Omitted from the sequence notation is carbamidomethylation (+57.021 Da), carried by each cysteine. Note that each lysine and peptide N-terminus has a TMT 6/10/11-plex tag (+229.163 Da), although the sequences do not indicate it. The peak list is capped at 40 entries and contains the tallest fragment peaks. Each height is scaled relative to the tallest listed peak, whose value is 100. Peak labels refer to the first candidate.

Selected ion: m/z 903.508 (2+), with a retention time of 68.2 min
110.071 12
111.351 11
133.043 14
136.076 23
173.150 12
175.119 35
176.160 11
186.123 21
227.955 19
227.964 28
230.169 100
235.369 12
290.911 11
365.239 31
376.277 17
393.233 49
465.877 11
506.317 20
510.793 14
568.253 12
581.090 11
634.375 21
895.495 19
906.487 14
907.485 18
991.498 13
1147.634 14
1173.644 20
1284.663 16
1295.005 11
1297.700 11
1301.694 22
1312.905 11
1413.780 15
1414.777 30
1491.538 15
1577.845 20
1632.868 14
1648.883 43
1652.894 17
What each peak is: 175.119 = y1; 1413.780 = y13; 393.233 = b1; 506.317 = b2; 634.375 = b3; 906.487 = b6; 1147.634 = b8; 365.239 = a1; 136.076 = Y immonium; 230.169 = cleaved tag
Top hit: YIQTGNIQILSGNR
Reliability: high
Modified residues: only the fixed ones
Calculated monoisotopic mass: 1804.9998 Da
Share of listed intensity explained: 39%
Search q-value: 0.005
Protein match: DNA topoisomerase 2 (Top2, P15348)
Residues: 887-900
Taxon: Drosophila melanogaster
Residues whose order the peaks leave open: T4-N6, I7-Q8, I9-N13

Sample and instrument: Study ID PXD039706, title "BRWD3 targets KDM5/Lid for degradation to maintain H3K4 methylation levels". Species: Drosophila melanogaster. Recorded for this sample: material: embryos; time: 18-24 h after egg laying; extract: anti-HA immunoprecipitation; mixed conditions: BRWD3-HA IP and Oregon-R control IP, 3 replicates each. The sample was digested using trypsin. How were the spectra acquired? On Orbitrap Fusion, using HCD.